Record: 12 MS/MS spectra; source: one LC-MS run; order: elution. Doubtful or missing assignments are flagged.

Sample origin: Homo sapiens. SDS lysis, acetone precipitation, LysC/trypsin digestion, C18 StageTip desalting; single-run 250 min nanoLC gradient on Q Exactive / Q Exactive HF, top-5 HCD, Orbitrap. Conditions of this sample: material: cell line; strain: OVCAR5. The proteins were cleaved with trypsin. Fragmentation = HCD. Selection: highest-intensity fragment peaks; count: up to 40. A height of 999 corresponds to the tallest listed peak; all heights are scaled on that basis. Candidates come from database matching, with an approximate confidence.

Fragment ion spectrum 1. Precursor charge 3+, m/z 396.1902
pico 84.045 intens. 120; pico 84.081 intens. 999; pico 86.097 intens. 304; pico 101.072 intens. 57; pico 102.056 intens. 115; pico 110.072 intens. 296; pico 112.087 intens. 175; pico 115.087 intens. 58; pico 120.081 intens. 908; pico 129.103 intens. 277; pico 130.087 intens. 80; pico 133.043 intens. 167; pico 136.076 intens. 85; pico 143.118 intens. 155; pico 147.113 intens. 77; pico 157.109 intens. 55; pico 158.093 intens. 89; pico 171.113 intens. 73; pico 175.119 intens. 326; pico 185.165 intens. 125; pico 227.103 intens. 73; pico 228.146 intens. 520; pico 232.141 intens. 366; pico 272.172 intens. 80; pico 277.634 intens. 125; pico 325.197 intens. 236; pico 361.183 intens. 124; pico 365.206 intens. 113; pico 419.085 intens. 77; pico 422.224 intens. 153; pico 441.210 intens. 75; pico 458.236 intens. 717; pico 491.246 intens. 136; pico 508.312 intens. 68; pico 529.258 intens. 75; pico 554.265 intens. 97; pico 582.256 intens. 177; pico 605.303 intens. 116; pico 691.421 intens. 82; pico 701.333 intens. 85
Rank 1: RAHGC(+57.02)FPEGR 99%
Fragment ions:
mz,ion
84.045,imm E-H2O
102.056,imm E
110.072,imm H
112.087,imm R-NH3
120.081,imm F
133.043,imm C(cam)
157.109,y1-H2O
158.093,y1-NH3
175.119,y1
227.103,int PE
228.146,b2
232.141,y2
361.183,y3
365.206,b3
422.224,b4
441.210,y4-NH3
458.236,y4
554.265,a5
582.256,b5
605.303,y5

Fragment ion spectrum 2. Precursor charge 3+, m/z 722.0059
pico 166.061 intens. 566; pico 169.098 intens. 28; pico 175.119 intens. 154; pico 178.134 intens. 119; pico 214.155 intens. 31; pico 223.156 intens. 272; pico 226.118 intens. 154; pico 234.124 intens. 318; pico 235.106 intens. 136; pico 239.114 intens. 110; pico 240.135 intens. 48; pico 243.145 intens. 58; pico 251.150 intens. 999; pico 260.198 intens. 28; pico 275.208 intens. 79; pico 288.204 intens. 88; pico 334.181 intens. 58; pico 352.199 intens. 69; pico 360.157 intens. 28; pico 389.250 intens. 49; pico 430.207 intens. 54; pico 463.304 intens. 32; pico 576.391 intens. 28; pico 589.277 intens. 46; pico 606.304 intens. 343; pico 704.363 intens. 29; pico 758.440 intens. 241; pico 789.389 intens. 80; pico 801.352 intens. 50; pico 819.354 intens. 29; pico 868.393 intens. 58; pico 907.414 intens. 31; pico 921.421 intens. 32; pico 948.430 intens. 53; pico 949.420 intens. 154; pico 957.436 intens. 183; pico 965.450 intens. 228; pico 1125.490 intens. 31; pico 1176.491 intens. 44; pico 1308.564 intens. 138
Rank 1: IHTGDRPYVC(+57.02)PFDGC(+57.02)NKK 90%
Fragment ions:
mz,ion
223.156,a2
239.114,int HT
243.145,int NK
251.150,b2
275.208,y2
352.199,b3
360.157,int PFD
389.250,y3
430.207,int TGDR
589.277,y5-NH3
606.304,y5
868.393,y7
948.430,y8-NH3
957.436,y16++
965.450,y8
1125.490,y9

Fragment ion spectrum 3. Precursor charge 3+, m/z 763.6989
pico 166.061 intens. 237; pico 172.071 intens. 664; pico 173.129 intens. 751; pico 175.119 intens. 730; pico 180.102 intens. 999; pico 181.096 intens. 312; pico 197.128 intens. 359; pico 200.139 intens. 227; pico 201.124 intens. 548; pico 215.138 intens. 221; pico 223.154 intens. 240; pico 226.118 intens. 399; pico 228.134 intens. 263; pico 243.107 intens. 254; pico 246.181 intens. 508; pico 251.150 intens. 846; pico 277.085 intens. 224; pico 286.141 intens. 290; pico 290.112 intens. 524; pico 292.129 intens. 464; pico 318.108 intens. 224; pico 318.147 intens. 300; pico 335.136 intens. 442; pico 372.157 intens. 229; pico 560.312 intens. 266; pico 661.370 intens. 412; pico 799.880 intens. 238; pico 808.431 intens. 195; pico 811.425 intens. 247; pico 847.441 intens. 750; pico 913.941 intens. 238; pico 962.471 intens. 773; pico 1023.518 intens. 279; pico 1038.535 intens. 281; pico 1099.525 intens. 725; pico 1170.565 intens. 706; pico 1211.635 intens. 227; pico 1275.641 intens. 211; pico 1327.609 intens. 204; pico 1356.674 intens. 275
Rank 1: GNYQNLNQSVAHDWTSGLQR with an M+1 precursor 70%; or GNYQN(+0.98)LNQSVAHDWTSGLQR 15%
Fragment ions (first sequence):
mz,ion
172.071,b2
175.119,y1
318.108,b3-NH3
335.136,b3
560.312,y5
661.370,y6
799.880,y14++
847.441,y7
962.471,y8
1099.525,y9
1170.565,y10
1356.674,y12

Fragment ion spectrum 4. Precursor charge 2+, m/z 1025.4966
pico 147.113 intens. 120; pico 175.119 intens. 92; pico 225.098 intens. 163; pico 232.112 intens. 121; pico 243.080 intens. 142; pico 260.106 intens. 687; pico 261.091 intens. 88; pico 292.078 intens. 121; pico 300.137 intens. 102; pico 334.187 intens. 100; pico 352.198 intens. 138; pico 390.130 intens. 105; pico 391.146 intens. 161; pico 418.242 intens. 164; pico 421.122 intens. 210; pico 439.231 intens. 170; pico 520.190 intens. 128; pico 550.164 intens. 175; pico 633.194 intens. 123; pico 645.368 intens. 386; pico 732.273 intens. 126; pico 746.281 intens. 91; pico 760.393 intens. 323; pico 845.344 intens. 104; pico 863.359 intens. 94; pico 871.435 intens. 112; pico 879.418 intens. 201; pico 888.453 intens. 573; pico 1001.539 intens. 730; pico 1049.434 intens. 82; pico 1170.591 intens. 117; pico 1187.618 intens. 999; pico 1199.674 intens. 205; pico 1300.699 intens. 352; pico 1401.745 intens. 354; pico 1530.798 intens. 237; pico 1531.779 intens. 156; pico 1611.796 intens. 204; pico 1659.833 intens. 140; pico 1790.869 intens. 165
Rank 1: VC(+57.02)MEETLWLQDNIRDK 99%
Fragment ions:
mz,ion
147.113,y1
232.112,a2
243.080,int ME-H2O
260.106,b2
261.091,int ME
292.078,int C(+57.02)M
390.130,int MEE
391.146,b3
418.242,y3
421.122,int C(+57.02)ME
520.190,b4
550.164,int C(+57.02)MEE
645.368,y5
732.273,b6-H2O
760.393,y6
863.359,b7
871.435,y7-NH3
888.453,y7
1001.539,y8
1049.434,b8
1170.591,y9-NH3
1187.618,y9
1300.699,y10
1401.745,y11
1530.798,y12
1659.833,y13
1790.869,y14

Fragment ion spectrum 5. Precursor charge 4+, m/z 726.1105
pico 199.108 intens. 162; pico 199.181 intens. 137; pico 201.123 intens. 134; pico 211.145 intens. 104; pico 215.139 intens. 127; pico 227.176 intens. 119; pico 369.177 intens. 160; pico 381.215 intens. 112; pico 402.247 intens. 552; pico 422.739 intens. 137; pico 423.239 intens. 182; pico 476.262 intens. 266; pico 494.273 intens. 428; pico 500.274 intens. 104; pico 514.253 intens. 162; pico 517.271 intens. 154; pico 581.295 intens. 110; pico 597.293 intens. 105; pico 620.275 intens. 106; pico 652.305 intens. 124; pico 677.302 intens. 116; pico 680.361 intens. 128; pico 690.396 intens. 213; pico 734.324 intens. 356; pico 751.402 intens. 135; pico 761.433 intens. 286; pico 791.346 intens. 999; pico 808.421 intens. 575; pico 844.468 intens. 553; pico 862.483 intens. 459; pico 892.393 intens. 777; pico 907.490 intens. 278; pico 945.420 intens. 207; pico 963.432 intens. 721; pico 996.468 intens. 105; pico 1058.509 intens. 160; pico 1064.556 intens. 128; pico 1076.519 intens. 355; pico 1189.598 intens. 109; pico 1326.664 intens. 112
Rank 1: AIHTAPVATMAFDPTSTLLATGGC(+57.02)DGAVR 99%
Fragment ions:
mz,ion
199.108,int PT
199.181,int LL-CO
215.139,int TL
227.176,int LL
381.215,b8++
402.247,y4
422.739,b9-H2O++
423.239,b4
476.262,b5-H2O
494.273,b5
500.274,int PTSTL
517.271,y5
677.302,y6
690.396,b7
734.324,y7
761.433,b8
791.346,y8
844.468,b9-H2O
862.483,b9
892.393,y9
945.420,y10-H2O
963.432,y10
1058.509,y11-H2O
1064.556,b11
1076.519,y11
1189.598,y12
1326.664,b13

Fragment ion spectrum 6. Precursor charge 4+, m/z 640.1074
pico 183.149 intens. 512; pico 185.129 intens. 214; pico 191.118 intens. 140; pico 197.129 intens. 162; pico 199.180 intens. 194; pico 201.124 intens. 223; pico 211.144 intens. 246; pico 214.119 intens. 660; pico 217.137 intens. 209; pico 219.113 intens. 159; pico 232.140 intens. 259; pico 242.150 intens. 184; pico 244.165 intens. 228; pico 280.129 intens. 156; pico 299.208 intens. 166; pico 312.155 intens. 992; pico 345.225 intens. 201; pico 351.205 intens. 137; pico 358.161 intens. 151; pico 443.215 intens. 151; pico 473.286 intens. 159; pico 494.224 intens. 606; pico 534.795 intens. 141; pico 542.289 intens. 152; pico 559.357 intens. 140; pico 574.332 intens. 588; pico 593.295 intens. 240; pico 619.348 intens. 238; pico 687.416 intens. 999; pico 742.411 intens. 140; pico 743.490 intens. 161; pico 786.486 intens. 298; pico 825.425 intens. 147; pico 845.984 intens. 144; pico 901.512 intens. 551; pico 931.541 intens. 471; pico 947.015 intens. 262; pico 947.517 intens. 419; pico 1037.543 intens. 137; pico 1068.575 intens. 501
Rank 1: AAALQPLPATHAALYHGMALALLSR 90%
Fragment ions:
mz,ion
214.119,b3
559.357,y5
931.541,y9
947.015,y18++
947.517,y18++ 13C

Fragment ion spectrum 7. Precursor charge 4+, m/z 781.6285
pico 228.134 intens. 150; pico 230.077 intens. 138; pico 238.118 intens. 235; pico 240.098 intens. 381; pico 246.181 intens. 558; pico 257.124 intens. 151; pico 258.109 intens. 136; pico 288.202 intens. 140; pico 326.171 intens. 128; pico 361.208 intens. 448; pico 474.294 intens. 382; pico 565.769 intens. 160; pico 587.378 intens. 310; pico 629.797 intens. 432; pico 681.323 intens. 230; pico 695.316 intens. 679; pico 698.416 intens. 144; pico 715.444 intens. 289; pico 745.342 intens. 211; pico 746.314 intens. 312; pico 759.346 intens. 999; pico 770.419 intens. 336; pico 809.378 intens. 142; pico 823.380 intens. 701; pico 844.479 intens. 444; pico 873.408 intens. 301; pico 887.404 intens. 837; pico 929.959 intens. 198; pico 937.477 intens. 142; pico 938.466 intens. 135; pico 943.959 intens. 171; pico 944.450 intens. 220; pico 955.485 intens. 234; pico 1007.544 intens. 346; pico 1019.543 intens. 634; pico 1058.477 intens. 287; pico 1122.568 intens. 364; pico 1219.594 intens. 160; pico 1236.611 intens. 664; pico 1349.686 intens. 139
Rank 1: EREMAEIRDQMQQQLNDYEQLLDVK with an M+1 precursor 90%
Fragment ions:
mz,ion
228.134,int LN
230.077,int ND
240.098,int EQ-H2O
246.181,y2
257.124,int QQ
258.109,int EQ
361.208,y3
474.294,y4
565.769,b9++
587.378,y5
629.797,b10++
695.316,b11++
698.416,y6-NH3
746.314,b6
759.346,b12++
823.380,b13++
844.479,y7
887.404,b14++
1007.544,y8
1058.477,b17++
1122.568,y9
1219.594,y10-NH3
1236.611,y10
1349.686,y11

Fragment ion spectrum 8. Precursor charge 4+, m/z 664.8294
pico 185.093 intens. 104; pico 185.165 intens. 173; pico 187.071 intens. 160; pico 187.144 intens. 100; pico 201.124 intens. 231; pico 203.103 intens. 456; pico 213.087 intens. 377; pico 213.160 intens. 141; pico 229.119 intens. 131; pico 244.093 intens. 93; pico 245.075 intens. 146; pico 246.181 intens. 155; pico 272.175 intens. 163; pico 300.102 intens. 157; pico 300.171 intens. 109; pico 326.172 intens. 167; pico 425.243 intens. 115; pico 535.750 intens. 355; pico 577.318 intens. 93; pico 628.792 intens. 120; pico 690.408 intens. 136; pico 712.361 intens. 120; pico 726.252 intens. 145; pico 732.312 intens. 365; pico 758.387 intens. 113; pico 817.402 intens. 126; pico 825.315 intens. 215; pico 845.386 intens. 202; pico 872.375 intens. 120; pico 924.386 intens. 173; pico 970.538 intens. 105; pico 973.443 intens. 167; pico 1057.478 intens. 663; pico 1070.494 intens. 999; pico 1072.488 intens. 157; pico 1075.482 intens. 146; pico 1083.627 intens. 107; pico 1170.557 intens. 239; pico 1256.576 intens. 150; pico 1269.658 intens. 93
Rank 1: EGMFERIPDIVLWPTC(+57.02)HDDVVK 90%
Fragment ions:
mz,ion
185.093,int PD-CO
185.165,int IV-CO
187.071,b2
201.124,int DI-CO
213.087,int PD
213.160,int IV
229.119,int DI
246.181,y2
272.175,int LW-CO
300.102,b3-H2O
300.171,int LW
326.172,int IPD
425.243,int PDIV
535.750,y9++
628.792,y10++
712.361,y6
726.252,int PTC(+57.02)HDD
732.312,b6-H2O
973.443,y8
1057.478,b9-H2O
1070.494,y9
1075.482,b9
1170.557,b10-H2O
1256.576,y10

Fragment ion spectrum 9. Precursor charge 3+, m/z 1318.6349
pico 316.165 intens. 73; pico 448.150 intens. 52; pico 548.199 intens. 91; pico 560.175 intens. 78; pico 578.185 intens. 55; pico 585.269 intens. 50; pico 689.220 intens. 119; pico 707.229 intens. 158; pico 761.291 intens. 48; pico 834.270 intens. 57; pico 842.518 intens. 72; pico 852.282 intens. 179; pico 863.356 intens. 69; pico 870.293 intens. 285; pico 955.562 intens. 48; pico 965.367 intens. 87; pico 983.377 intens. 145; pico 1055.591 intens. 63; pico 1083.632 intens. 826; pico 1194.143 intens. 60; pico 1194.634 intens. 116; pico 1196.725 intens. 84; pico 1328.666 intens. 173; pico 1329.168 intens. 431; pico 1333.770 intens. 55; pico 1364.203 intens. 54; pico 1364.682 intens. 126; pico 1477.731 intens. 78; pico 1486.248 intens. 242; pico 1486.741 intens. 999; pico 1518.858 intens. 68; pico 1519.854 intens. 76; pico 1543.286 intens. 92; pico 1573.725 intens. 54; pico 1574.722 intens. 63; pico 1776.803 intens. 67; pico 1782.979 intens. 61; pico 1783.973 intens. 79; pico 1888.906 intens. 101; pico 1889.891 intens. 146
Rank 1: DGSC(+57.02)SAEYIPFAPGDYDVNITYGGAHIPGSPFRVPVK 90%
Fragment ions:
mz,ion
316.165,int PFA
448.150,int C(+57.02)SAE
548.199,int PGDYD
560.175,b6-H2O
578.185,b6
585.269,int PFAPGD
689.220,b7-H2O
707.229,b7
842.518,y7
852.282,b8-H2O
870.293,b8
965.367,b9-H2O
983.377,b9
1083.632,y10
1194.143,y22++
1196.725,y11
1328.666,y25++
1329.168,y25++ 13C
1333.770,y12
1364.203,y26++
1477.731,y28-NH3++
1486.248,y28++
1518.858,y15
1519.854,y15 13C
1782.979,y17
1783.973,y17 13C

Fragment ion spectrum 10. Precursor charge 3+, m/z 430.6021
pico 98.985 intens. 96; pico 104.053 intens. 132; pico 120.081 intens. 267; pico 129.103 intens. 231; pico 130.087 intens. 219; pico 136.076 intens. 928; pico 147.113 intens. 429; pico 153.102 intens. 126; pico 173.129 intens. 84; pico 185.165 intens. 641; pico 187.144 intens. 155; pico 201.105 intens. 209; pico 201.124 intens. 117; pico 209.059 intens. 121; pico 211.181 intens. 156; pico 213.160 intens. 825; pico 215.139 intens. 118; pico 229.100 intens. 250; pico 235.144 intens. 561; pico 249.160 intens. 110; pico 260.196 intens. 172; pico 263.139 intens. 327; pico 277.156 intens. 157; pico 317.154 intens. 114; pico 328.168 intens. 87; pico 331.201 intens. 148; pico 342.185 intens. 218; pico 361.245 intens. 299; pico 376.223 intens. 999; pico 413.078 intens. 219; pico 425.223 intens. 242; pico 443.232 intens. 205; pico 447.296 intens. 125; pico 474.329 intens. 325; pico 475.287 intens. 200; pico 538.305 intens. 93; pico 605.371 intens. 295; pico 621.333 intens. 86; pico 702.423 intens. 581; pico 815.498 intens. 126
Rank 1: VIYVLPMLTIK 99%
Fragment ions:
mz,ion
104.053,imm M
129.103,y1-H2O
130.087,y1-NH3
136.076,imm Y
147.113,y1
185.165,a2
187.144,int LT-CO
201.105,int PM-CO
213.160,b2
215.139,int LT
229.100,int PM
235.144,int YV-CO
249.160,int IY-CO
260.196,y2
263.139,int YV
277.156,int IY
342.185,int LPM
361.245,y3
376.223,b3
443.232,int PMLT
447.296,a4
474.329,y4
475.287,b4
605.371,y5
702.423,y6
815.498,y7

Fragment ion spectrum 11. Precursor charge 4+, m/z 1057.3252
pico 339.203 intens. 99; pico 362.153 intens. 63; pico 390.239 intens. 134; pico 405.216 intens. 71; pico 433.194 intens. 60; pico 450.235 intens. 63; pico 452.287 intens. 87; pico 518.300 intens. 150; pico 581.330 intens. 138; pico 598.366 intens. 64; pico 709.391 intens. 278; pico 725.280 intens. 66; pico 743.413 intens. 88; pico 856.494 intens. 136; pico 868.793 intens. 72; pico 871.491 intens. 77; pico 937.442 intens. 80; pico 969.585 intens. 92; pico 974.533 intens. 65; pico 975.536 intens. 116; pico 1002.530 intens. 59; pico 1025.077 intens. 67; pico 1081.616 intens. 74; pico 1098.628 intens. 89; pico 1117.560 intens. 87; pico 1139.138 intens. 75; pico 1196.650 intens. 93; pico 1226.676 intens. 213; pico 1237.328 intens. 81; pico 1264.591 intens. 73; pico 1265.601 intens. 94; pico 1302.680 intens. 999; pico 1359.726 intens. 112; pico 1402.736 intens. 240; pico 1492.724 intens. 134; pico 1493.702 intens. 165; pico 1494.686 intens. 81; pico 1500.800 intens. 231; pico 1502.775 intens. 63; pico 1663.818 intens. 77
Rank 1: LYLQPGALLEQPVSIPDDDLVQATFQQLQKPPSPARPR 90%
Fragment ions:
mz,ion
339.203,int LQP
390.239,b3
405.216,int YLQ
450.235,int PPSPA
452.287,int PGALL
518.300,b4
581.330,int PGALLE
743.413,b7
856.494,b8
868.793,y23+++
969.585,b9
975.536,y17++
1025.077,y18++
1081.616,y19++
1098.628,b10
1139.138,y20++
1196.650,y21++
1226.676,b11
1302.680,y23++
1402.736,y25++
1500.800,y27++

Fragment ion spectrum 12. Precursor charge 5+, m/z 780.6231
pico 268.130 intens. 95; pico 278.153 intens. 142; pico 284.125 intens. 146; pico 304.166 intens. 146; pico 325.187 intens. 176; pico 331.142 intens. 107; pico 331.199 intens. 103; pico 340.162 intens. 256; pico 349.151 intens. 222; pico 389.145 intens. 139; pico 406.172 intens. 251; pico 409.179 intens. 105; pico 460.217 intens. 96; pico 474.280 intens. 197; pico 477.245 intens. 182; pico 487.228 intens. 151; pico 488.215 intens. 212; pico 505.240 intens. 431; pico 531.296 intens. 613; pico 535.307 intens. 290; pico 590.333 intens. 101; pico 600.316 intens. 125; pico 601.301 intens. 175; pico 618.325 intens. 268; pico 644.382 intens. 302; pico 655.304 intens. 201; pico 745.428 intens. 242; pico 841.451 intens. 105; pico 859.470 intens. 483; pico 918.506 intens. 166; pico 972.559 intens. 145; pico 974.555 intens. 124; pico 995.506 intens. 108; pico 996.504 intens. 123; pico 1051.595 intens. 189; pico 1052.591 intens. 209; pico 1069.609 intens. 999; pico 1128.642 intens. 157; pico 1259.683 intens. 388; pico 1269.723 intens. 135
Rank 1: NSFGVIPSTPLAIHTPLMPNQSIDVSLPLNTLGPVMK 90%
Fragment ions:
mz,ion
278.153,y2
304.166,int FGV
325.187,int PLN
331.142,b3-H2O
340.162,int PNQ
349.151,b3
389.145,b4-NH3
406.172,b4
474.280,y4
477.245,a5
487.228,b5-H2O
488.215,b5-NH3
505.240,b5
531.296,y5
535.307,y10++
590.333,a6
600.316,b6-H2O
601.301,b6-NH3
618.325,b6
644.382,y6
655.304,int PNQSID
745.428,y7
859.470,y8
972.559,y9
1051.595,y10-H2O
1052.591,y10-H2O 13C
1069.609,y10
1269.723,y12